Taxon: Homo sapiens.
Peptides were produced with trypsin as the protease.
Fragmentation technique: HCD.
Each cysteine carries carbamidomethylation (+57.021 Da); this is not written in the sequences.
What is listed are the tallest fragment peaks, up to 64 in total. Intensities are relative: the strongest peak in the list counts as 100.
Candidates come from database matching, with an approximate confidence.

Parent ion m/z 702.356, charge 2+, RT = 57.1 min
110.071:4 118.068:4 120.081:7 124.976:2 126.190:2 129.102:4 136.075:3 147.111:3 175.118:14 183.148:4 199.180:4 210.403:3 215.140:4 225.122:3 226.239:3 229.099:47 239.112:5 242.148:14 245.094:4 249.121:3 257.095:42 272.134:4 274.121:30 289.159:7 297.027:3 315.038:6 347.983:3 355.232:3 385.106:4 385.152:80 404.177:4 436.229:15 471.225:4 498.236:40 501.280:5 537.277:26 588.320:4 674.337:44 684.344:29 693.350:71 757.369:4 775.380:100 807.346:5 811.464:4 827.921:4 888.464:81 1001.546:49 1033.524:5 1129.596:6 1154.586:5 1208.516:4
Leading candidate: CLQ[+0.9840]LLTHTFNR
Estimated confidence: very likely, 90%
Other candidates: CLQLLTHTFNR picked at isotope +1 (long shot, 10%)
Formula: C61H98N18O18S | Calculated monoisotopic mass: 1402.7027 Da | Share of listed intensity explained: 72% | Backbone bonds with an ion: 9 of 10 | Protein match: Kinesin-like protein KIF1B (KIF1B, O60333) | Organism: Homo sapiens | Precursor neutral mass: 1402.697 Da | Order not fixed by the main ion series: C1-L2
Peak labels (first sequence): 775.380: y6, 888.464: y7, 385.152: b3-H2O, 693.350: parent-H2O 2+, 1001.546: y8, 674.337: y5, 498.236: b4-H2O, 274.121: b2, 537.277: y4, 436.229: y3, 175.118: y1, 289.159: y2, 120.081: F immonium, 239.112: int TH, 501.280: y8 2+, 110.071: H immonium, 757.369: y6-H2O, 215.140: int LT, 272.134: y2-NH3, 249.121: int TF